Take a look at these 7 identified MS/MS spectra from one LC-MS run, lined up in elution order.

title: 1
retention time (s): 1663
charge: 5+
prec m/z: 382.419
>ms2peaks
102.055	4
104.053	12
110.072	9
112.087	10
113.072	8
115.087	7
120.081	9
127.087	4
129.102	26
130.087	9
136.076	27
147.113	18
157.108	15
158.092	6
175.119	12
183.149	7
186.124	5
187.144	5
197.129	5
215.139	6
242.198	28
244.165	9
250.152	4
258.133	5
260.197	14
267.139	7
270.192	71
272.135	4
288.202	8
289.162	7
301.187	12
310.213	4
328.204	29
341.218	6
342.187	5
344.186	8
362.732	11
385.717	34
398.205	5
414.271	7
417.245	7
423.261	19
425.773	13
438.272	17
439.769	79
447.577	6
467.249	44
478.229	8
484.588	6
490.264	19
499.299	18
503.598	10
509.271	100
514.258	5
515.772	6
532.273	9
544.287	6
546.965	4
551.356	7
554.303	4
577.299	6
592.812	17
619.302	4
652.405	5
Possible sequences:
#1 RLLGQRPGPYDRPIGGR (99%)
Calculated monoisotopic mass: 1907.0602 Da
Protein's organism: Homo sapiens
Measured neutral mass: 1907.059 Da
Peak identities: 112.087 is Imm-R-NH3 | 127.087 is b(2)-NH3^2 | 136.076 is Imm-Y | 157.108 is y(1)-H2O | 158.092 is y(1)-NH3 | 175.119 is y(1) | 242.198 is a(2) | 250.152 is y(5)^2 | 270.192 is b(2) | 272.135 is y(3)-NH3 | 289.162 is y(3) | 328.204 is y(6)^2 | 342.187 is internal GQR | 344.186 is y(9)^3 | 362.732 is b(6)^2 | 385.717 is y(7)^2 | 439.769 is b(8)^2 | 447.577 is y(12)^3 | 467.249 is y(8)^2 | 490.264 is y(13)^3 | 499.299 is y(5) | 509.271 is y(14)^3 | 515.772 is y(9)^2 | 544.287 is y(10)^2 | 546.965 is y(15)^3 | 592.812 is y(11)^2

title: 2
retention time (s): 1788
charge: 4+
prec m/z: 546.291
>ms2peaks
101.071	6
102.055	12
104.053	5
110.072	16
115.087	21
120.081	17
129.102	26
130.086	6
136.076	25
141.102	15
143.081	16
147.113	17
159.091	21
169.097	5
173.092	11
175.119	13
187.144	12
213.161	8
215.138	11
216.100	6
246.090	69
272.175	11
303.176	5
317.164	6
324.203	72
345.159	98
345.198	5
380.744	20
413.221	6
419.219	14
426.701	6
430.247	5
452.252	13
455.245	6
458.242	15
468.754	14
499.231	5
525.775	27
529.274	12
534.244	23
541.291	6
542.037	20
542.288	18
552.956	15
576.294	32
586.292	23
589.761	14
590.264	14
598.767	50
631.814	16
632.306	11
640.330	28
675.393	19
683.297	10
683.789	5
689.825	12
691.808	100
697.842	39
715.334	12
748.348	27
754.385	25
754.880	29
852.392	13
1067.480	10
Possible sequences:
#1 KRNYILDQTNVYGSAQRR (90%)
Calculated monoisotopic mass: 2181.1403 Da
Protein's organism: Homo sapiens
Measured neutral mass: 2181.135 Da
Peak identities: 101.071 is Imm-Q | 136.076 is Imm-Y | 175.119 is y(1) | 419.219 is y(7)^2 | 452.252 is b(7)^2 | 468.754 is y(8)^2 | 525.775 is y(9)^2 | 542.037 is precursor-NH3^4 | 542.288 is precursor-NH3^4 iso1 | 576.294 is y(10)^2 | 631.814 is y(11)-NH3^2 | 640.330 is y(11)^2 | 675.393 is b(5) | 697.842 is y(12)^2 | 754.385 is y(13)^2 | 754.880 is y(13)^2 iso1
Likely also present: AAIWESQHEGPEGAR [z=3] - 143.081 is b(2) | 303.176 is y(3) | 529.274 is y(5) | 586.292 is y(6) | 715.334 is y(7) | 852.392 is y(8) | 1067.480 is y(10)

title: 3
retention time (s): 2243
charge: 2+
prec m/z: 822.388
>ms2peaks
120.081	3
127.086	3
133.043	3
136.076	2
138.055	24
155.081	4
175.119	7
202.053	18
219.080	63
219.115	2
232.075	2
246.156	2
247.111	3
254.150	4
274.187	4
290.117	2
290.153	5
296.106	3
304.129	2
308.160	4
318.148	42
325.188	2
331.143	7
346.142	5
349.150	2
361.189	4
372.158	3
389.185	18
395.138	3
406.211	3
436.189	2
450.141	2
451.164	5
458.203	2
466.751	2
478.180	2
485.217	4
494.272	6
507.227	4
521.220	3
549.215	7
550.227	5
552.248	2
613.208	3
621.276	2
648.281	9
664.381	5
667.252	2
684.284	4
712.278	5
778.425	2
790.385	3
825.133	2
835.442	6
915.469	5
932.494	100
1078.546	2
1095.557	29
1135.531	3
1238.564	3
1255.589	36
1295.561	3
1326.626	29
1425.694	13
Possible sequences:
#1 AM(ox)VAC(cam)YPGNGLGYVR (99%)
Calculated monoisotopic mass: 1642.7596 Da
Protein's organism: Homo sapiens
Measured neutral mass: 1642.761 Da
Peak identities: 133.043 is Imm-C(cam) | 136.076 is Imm-Y | 155.081 is b(2)-CH4SO | 175.119 is y(1) | 219.080 is b(2) | 219.115 is internal M(ox)V-CO | 232.075 is internal AC(cam) | 247.111 is internal M(ox)V | 254.150 is b(3)-CH4SO | 274.187 is y(2) | 290.153 is a(3) | 318.148 is b(3) | 325.188 is b(4)-CH4SO | 331.143 is internal VAC(cam) | 361.189 is a(4) | 389.185 is b(4) | 395.138 is internal AC(cam)Y | 466.751 is y(9)^2 | 478.180 is internal M(ox)VAC(cam) | 485.217 is b(5)-CH4SO | 494.272 is y(4) | 521.220 is a(5) | 549.215 is b(5) | 648.281 is b(6)-CH4SO | 664.381 is y(6) | 684.284 is a(6) | 712.278 is b(6) | 778.425 is y(7) | 790.385 is precursor-CH4SO^2 | 835.442 is y(8) | 915.469 is y(9)-NH3 | 932.494 is y(9) | 1095.557 is y(10) | 1238.564 is y(11)-NH3 | 1255.589 is y(11) | 1326.626 is y(12) | 1425.694 is y(13)

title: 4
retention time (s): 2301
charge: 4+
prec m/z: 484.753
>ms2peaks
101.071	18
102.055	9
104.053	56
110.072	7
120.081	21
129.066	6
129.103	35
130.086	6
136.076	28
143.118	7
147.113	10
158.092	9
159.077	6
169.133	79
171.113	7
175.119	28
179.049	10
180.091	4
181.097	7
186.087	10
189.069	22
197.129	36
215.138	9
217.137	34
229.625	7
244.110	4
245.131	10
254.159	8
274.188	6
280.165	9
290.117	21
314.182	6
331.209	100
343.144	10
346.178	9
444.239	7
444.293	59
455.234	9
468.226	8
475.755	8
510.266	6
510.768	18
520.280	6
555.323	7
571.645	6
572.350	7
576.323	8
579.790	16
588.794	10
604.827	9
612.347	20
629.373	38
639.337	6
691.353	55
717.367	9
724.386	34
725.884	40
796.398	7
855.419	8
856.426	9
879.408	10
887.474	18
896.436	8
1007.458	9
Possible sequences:
#1 MGTPVPRPPQDMGQIGVR (99%)
Calculated monoisotopic mass: 1934.9819 Da
Protein's organism: Homo sapiens
Measured neutral mass: 1934.983 Da
Peak identities: 101.071 is Imm-Q | 104.053 is Imm-M | 143.118 is internal IG-CO | 158.092 is y(1)-NH3 | 159.077 is internal GT | 169.133 is internal PV-CO | 171.113 is internal IG | 175.119 is y(1) | 186.087 is internal GQ | 189.069 is b(2) | 197.129 is internal PV | 254.159 is internal PR | 274.188 is y(2) | 290.117 is b(3) | 314.182 is y(3)-NH3 | 331.209 is y(3) | 444.293 is y(4) | 468.226 is b(5)-H2O | 555.323 is y(5)-NH3 | 572.350 is y(5) | 576.323 is internal PRPPQ | 579.790 is b(11)-H2O^2 | 588.794 is b(11)^2 | 612.347 is y(6)-NH3 | 629.373 is y(6) | 691.353 is internal PRPPQD | 717.367 is y(13)-NH3^2 | 725.884 is y(13)^2

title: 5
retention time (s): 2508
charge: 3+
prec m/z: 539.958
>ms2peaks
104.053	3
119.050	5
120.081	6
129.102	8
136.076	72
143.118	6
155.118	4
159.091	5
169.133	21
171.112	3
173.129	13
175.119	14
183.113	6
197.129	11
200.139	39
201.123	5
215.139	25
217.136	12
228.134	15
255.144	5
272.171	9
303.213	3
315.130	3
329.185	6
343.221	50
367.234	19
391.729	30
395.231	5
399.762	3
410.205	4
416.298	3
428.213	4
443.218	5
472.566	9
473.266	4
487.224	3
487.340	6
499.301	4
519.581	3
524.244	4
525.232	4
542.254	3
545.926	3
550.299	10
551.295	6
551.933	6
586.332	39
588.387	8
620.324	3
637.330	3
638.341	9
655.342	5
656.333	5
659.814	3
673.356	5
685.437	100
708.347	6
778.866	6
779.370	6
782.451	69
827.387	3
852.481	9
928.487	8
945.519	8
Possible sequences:
#1 NLSGSTLYPVSNIPR (99%)
Calculated monoisotopic mass: 1616.8522 Da
Protein's organism: Homo sapiens
Measured neutral mass: 1616.852 Da
Peak identities: 136.076 is Imm-Y | 169.133 is internal PV-CO | 173.129 is internal LS-CO | 175.119 is y(1) | 183.113 is internal LS-H2O | 197.129 is internal PV | 200.139 is a(2) | 201.123 is internal LS | 215.139 is internal TL | 228.134 is b(2) | 255.144 is y(2)-NH3 | 272.171 is y(2) | 391.729 is y(7)^2 | 473.266 is y(8)^2 | 499.301 is y(4) | 542.254 is b(6)-H2O | 586.332 is y(5) | 655.342 is b(7)-H2O | 656.333 is b(7)-NH3 | 673.356 is b(7) | 782.451 is y(7) | 928.487 is y(8)-NH3 | 945.519 is y(8)

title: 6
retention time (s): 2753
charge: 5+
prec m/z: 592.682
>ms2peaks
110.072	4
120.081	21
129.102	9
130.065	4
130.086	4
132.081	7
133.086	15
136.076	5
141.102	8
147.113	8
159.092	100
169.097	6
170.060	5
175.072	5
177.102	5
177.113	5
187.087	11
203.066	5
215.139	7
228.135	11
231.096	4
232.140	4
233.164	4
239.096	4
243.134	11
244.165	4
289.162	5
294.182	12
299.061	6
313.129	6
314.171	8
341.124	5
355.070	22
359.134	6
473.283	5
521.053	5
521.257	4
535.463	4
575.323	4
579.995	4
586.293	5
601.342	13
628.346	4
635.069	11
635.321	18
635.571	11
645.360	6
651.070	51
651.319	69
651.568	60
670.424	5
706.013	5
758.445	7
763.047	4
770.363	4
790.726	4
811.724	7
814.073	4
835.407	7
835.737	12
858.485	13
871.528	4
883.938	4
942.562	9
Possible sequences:
#1 DGWPAM(ox)GIHGDKSQQERDWVLNEFK (90%)
Calculated monoisotopic mass: 2958.3719 Da
Protein's organism: Homo sapiens
Measured neutral mass: 2958.374 Da
Peak identities: 110.072 is Imm-H | 120.081 is Imm-F | 129.102 is y(1)-H2O | 130.086 is y(1)-NH3 | 147.113 is y(1) | 159.092 is Imm-W | 294.182 is y(2) | 341.124 is b(3)-H2O | 359.134 is b(3) | 521.053 is y(22)^5 | 521.257 is y(22)^5 iso1 | 706.013 is y(17)^3 | 811.724 is y(20)^3 | 835.407 is y(21)^3 | 835.737 is y(21)^3 iso1

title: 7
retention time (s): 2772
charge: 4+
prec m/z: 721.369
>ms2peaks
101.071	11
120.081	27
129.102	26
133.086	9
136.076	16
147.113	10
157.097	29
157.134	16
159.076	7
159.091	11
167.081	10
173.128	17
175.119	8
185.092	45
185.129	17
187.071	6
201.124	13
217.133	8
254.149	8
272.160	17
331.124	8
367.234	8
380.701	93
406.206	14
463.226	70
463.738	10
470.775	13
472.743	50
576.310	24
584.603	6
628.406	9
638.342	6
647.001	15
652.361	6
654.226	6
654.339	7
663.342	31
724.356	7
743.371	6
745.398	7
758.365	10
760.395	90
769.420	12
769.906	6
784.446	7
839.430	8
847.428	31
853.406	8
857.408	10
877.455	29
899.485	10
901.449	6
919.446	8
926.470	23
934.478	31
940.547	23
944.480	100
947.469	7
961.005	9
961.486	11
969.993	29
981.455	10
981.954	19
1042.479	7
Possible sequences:
#1 LASIKAEADKIYSFTDNAPSPSIGGSSR (99%)
Calculated monoisotopic mass: 2881.4458 Da
Protein's organism: Homo sapiens
Measured neutral mass: 2881.447 Da
Peak identities: 120.081 is Imm-F | 136.076 is Imm-Y | 157.097 is internal PS-CO | 157.134 is a(2) | 159.076 is internal AS | 167.081 is internal PS-H2O | 173.128 is internal SI-CO | 175.119 is y(1) | 185.092 is internal PS | 185.129 is b(2) | 187.071 is internal AD | 201.124 is internal SI | 254.149 is b(3)-H2O | 272.160 is b(3) | 331.124 is internal TDN | 367.234 is b(4)-H2O | 380.701 is y(8)^2 | 406.206 is y(4) | 463.226 is y(5) | 463.738 is y(10)-H2O^2 | 472.743 is y(10)^2 | 576.310 is y(6) | 647.001 is b(18)^3 | 652.361 is b(12)^2 | 663.342 is y(7) | 743.371 is y(8)-NH3 | 760.395 is y(8) | 769.420 is b(14)^2 | 847.428 is y(9) | 877.455 is b(16)^2 | 899.485 is b(9) | 919.446 is y(18)-H2O^2 | 926.470 is y(10)-H2O | 934.478 is b(17)^2 | 944.480 is y(10) | 961.486 is b(18)-NH3^2 | 969.993 is b(18)^2

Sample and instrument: Sample organism: Homo sapiens. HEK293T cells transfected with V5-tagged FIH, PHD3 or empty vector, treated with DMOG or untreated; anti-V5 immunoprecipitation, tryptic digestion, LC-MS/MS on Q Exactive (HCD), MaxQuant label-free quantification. Experimental condition: strain: HEK293T; medium: DMEM with 10% fetal calf serum and 2 mM glutamine; method: Q Exactive, HCD, label-free. Protease used: trypsin. Fragmentation mode: HCD.